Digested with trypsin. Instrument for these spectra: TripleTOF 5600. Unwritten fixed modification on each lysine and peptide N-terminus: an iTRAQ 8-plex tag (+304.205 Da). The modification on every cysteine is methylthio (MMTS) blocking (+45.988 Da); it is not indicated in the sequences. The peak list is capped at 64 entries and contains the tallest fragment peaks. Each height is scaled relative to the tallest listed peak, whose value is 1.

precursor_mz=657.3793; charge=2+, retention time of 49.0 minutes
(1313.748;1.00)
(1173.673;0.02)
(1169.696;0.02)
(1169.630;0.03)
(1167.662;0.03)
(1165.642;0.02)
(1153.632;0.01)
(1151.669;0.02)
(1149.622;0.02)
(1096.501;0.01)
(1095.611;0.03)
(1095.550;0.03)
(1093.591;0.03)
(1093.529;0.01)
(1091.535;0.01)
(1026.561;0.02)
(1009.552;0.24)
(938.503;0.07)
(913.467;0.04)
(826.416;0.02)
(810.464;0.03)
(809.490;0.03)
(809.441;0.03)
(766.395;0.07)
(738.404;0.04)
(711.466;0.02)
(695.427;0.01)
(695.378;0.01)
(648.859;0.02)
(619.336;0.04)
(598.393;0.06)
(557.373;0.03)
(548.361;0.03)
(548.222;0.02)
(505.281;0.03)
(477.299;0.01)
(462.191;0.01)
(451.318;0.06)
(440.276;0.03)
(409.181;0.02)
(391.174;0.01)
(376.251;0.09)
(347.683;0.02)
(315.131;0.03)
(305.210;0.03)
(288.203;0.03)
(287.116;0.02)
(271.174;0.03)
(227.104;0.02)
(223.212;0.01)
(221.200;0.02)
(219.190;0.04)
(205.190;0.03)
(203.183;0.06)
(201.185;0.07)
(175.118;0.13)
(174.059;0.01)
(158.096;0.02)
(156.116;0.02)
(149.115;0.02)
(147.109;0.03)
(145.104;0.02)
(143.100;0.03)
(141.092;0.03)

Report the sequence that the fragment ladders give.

Neutral mass 1312.744 Da (precursor m/z 657.3793, 2+).

y series, read from the C-terminus, beginning at water plus a proton (19.018):
y1 175.118: +156.100 = R
y2 288.203: +113.085 = L/I
y4 548.361: +260.158 = a gap (could be F + L/I, in either order)
y5 695.427: +147.066 = F
y7 938.503: +243.076 = a gap (could be D + Q, or E + N, in either order)
Subtract the last y ion from the whole peptide (MH+): 375.25 = A with the terminal +304.21

Take a proton (1.007) as the start and read the b series from the N-terminus:
b1 376.251: +375.244 = A with the terminal +304.21
b3 619.336: +243.085 = a gap (could be D + Q, or E + N, or G + W, in either order)
b4 766.395: +147.059 = F
b5 913.467: +147.072 = F
b6 1026.561: +113.094 = L/I
Mass difference, last b ion to MH+ minus H2O: 269.18 = a gap (could be L/I + R, in either order)

What the steps support is A[gap 243.085]FFLLR; they leave the rest open. Read L as L or I.

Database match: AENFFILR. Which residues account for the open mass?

EN accounts for the 243.085 gap (calc. 243.086).
Its calculated mass is 1312.745 Da, and the precursor gives 1312.744.

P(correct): 0.99
Annotation: 175.118 (y1), 288.203 (y2), 548.361 (y4), 695.427 (y5), 938.503 (y7), 376.251 (b1), 619.336 (b3), 766.395 (b4), 913.467 (b5), 1026.561 (b6), 271.174 (y2-NH3), 477.299 (a2), 738.404 (a4), 648.859 (precursor-NH3++), 1313.748 (precursor), 305.210 (whole tag)